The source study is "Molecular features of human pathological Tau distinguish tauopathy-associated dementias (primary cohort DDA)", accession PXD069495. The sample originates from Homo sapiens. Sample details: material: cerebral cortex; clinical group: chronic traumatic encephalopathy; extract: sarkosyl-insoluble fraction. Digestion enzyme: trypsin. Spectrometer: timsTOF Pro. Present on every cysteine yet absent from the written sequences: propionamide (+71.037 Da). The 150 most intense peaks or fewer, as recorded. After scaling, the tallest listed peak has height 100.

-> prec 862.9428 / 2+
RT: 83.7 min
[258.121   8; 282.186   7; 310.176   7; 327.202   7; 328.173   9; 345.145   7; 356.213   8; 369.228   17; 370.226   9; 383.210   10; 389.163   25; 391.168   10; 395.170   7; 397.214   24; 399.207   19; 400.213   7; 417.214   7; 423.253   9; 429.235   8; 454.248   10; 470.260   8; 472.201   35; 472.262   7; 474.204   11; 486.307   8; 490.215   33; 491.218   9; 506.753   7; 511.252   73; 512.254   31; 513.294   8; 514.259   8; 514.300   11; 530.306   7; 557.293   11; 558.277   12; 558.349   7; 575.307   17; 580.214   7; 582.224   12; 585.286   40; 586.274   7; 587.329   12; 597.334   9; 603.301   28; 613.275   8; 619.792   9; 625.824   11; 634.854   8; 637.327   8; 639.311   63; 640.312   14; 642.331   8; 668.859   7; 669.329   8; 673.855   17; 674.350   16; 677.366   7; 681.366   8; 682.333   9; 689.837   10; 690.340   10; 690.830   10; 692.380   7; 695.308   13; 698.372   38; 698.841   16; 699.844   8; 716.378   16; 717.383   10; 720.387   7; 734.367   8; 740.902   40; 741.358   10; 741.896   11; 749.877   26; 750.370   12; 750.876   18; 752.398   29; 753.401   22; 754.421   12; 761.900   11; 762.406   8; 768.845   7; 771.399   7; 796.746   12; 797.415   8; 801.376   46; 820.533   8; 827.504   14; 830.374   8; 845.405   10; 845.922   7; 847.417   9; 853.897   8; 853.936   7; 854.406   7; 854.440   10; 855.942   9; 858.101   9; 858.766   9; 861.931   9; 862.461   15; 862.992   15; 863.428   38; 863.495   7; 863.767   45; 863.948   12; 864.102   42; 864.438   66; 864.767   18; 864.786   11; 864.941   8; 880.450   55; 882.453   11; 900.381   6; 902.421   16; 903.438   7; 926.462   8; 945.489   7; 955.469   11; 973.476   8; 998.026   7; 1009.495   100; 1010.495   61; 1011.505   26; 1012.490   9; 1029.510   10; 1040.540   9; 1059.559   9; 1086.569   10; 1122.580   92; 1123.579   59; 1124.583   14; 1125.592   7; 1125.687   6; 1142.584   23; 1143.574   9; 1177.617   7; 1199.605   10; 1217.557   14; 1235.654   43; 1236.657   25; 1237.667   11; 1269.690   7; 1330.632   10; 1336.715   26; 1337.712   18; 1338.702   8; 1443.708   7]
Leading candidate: MAWTLIEQLQGGSYK 99%
Molecular formula: C78H121N19O23S
Monoisotopic mass: 1723.8603 Da
Bonds covered: 12 of 14
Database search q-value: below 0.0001
Source protein: Gamma-aminobutyric acid type B receptor subunit 1 (GABBR1, Q9UBS5)
Residues: 534-548
Taxon: Homo sapiens
Observed mass: 1723.871 Da
Order not shown by the fragments: Y14-K15
Peak annotations: [(310.18, "y2"), (389.16, "b3"), (397.21, "y3"), (472.20, "b4-H2O"), (490.22, "b4"), (491.22, "b4 13C"), (511.25, "y5"), (512.25, "y5 13C"), (514.30, "internal WTLI"), (585.29, "b5-H2O"), (603.30, "b5"), (639.31, "y6"), (640.31, "y6 13C"), (668.86, "y12^2"), (698.37, "b6-H2O"), (716.38, "b6"), (717.38, "b6 13C"), (752.40, "y7"), (753.40, "y7 13C"), (761.90, "y13^2"), (762.41, "y13^2 13C"), (797.42, "y14^2"), (853.94, "p-H2O^2"), (854.44, "p-NH3^2"), (880.45, "y8"), (945.49, "a8"), (955.47, "b8-H2O"), (973.48, "b8"), (1009.50, "y9"), (1010.50, "y9 13C"), (1011.51, "y9 13C2"), (1086.57, "b9"), (1122.58, "y10"), (1123.58, "y10 13C"), (1124.58, "y10 13C2"), (1125.59, "y10 13C3"), (1235.65, "y11"), (1236.66, "y11 13C"), (1237.67, "y11 13C2"), (1336.72, "y12"), (1337.71, "y12 13C")]